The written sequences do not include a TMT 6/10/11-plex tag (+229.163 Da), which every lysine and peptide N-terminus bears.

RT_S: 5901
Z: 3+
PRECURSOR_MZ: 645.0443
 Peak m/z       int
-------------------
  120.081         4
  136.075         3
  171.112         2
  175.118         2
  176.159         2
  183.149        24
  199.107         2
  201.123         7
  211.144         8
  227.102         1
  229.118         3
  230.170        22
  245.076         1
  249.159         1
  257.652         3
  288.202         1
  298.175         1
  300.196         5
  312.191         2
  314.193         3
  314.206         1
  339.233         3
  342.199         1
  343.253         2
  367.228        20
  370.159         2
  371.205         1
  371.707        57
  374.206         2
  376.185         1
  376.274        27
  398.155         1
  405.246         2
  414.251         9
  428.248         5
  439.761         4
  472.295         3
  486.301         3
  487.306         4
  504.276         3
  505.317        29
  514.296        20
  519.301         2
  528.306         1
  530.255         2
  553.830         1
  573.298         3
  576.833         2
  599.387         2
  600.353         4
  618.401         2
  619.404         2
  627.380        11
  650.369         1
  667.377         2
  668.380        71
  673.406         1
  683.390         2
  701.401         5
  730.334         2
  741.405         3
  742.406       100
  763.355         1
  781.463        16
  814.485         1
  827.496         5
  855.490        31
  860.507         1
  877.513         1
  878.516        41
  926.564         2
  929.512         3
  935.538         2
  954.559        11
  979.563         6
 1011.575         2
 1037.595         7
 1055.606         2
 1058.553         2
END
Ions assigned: y1 +K = 376.274 | y2 +E = 505.317 | y3 +Y = 668.380 | y4 +I = 781.463 | y5 +P = 878.516 | y5^2 = 439.761 | y6 +T = 979.563 | b1 +H = 367.228 | b2 +F = 514.296 | b2^2 = 257.652 | b3 +I = 627.380 | b3^2 = 314.193 | b4 +D = 742.406 | b4^2 = 371.707 | b5 +I = 855.490 | b5^2 = 428.248 | b6 +V = 954.559 | b7 +T = 1055.606 | b7^2 = 528.306 | b8^2 +P = 576.833 | y2-H2O = 487.306 | y3-H2O = 650.369 | y5-H2O = 860.507 | b7-H2O = 1037.595 | b7-H2O^2 = 519.301 | a1 = 339.233 | a2 = 486.301 | a3 = 599.387 | a5 = 827.496 | a6 = 926.564 | int. TP-CO = 171.112 | int. PI-CO = 183.149 | int. TP = 199.107 | int. VT = 201.123 | int. PI = 211.144 | int. ID = 229.118 | int. VTP = 298.175 | int. TPI = 312.191 | int. IVT = 314.206 | int. IDI = 342.199 | int. PIY = 374.206 | int. FID = 376.185 | F immonium = 120.081 | Y immonium = 136.075 | cleaved tag = 230.170
Peptide call: HFIDIVTPIYEK [almost certain, 99%]
Modified residues: only the fixed ones
Calculated mass: 1932.1126 Da
Bond coverage: 11 of 11
Protein: Cytochrome P450 6a22 (Cyp6a22, Q9V769)

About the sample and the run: Species of origin: Drosophila melanogaster. The digest was prepared with trypsin. The fragmentation method was HCD, and the measurements were made on Orbitrap Fusion.